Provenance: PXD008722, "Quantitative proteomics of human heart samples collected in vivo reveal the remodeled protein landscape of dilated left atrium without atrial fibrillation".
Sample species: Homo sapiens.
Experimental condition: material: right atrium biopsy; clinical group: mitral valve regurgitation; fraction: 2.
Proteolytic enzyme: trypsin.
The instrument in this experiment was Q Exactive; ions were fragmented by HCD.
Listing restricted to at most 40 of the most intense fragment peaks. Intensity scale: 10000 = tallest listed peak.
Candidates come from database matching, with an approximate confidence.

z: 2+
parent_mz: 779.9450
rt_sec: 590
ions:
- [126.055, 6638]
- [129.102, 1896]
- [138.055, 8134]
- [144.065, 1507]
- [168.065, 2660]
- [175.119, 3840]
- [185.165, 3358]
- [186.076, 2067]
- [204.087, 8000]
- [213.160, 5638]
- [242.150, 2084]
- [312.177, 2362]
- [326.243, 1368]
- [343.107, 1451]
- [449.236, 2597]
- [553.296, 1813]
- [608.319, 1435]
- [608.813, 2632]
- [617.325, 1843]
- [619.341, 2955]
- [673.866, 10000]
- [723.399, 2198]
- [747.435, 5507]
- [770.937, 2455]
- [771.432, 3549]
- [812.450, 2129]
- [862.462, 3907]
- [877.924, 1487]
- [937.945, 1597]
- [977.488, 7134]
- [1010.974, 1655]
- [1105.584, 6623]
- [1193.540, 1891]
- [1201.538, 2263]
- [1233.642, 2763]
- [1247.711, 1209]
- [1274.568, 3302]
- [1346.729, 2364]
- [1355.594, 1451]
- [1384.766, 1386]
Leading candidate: LVLQKDDKGIHHR
ID confidence: 99%
Other contenders: -
PTMs: none
Theoretical neutral mass: 1557.8740 Da
Cleavages seen: 11 of 12
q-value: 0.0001
Species: Homo sapiens
Neutral mass: 1557.875 Da
Peak assignments:
175.119 y1
185.165 a2
213.160 b2
242.150 int LQ
312.177 y2
326.243 b3
449.236 y3
553.296 y9^2
608.319 y10-18^2
608.813 y10-17^2
617.325 y10^2
619.341 y5
673.866 y11^2
723.399 y12^2
747.435 y6
770.937 precursor-18^2
771.432 precursor-17^2
812.450 b7
862.462 y7
977.488 y8
1105.584 y9
1233.642 y10
1247.711 b11
1346.729 y11
1384.766 b12